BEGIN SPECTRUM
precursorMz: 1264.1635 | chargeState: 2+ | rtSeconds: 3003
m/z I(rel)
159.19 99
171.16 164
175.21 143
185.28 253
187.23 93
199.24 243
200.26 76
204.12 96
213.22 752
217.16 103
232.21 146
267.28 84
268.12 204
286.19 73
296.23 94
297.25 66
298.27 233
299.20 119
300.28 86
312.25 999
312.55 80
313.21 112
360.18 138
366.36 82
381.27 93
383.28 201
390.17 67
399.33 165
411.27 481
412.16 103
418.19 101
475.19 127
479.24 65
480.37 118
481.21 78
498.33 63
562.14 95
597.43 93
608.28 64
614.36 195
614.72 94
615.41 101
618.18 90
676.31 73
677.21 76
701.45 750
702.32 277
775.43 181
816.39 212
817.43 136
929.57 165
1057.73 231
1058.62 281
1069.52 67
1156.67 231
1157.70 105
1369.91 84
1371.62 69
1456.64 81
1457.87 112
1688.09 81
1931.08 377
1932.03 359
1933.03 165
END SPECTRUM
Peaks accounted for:
175.21	y1 +R
232.21	y2 +G
418.19	y3 +W
614.36	y5 +PV
701.45	y6 +S
816.39	y7 +D
929.57	y8 +I
1057.73	y9 +Q
1156.67	y10 +V
1369.91	y12 +NV
1931.08	y17
213.22	b2 +VL
312.25	b3 +V
411.27	b4 +V
597.43	b6 +VS
1371.62	b13
185.28	a2
383.28	a4
159.19	imm W
412.16	b4 iso1
702.32	y6 iso1
817.43	y7 iso1
1157.70	y10 iso1
1932.03	y17 iso1
Matches: {"VLVVVSPFDDSNVVQIDSPVWGR": 0.95}
Matched intensity: 59% | Cleavages seen: 14 of 22 | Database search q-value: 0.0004 | Organism: Apis mellifera | Order not fixed by the main ion series: V1-L2, V5-S6, P7-S11, N12-V13, P19-V20

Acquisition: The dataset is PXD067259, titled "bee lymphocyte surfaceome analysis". The analysed material came from Apis mellifera. Recorded for this sample: material: hemocytes; extract: cell-surface tryptic shaving peptides. Digestion protease: trypsin. Run on Orbitrap Exploris 240, fragmented with HCD. The fragment scans are low resolution (about ±0.5 m/z).